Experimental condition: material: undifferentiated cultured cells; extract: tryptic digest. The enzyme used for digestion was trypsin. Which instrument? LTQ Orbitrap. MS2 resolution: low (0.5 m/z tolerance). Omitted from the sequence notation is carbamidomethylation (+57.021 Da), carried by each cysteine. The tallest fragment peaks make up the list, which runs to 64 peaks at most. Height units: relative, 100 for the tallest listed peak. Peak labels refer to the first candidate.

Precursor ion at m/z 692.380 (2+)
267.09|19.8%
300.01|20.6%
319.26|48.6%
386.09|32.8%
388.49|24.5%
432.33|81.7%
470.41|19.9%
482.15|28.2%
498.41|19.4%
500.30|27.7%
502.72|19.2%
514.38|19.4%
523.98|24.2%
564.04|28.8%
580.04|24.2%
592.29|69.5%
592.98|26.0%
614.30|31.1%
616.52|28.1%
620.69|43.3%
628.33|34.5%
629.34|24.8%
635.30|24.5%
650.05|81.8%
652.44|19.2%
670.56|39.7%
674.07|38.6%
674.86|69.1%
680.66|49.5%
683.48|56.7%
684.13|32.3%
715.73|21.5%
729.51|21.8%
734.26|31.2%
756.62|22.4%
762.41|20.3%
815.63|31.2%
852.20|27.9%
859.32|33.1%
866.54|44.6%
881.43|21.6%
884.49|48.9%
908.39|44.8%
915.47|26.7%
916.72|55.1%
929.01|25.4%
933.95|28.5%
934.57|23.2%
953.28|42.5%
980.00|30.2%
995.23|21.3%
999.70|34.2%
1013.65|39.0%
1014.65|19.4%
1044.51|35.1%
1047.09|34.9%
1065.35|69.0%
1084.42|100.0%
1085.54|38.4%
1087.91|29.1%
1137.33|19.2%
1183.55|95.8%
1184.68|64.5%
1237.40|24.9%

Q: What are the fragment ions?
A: y3 at 319.26, y4 at 432.33, y8 at 884.49, y9 at 1013.65, y10 at 1084.42, y11 at 1183.55, y11^2 at 592.29, b3 at 300.01, b5 at 500.30, b7 at 734.26, b8 at 881.43, b10 at 1065.35, b12 at 1237.40, y9-H2O^2 at 498.41, b5-H2O at 482.15, b9-H2O at 934.57, a6 at 635.30, prec-H2O^2 at 683.48, y9 M+1 at 1014.65, y10 M+1 at 1085.54, y11 M+1 at 1184.68

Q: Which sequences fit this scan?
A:
  TVVAEYAFALATK, probability 0.99

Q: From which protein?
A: Uncharacterized protein (OsJ_05464, B9F352), residues 492 to 504; the same sequence is also encoded elsewhere (other genes: 1).

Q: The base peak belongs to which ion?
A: mz=1084.42; ion=y10; description=the last 10 residues (AEYAFALATK), charge 1+

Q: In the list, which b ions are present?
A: b3, b5, b7, b8, b10 and b12.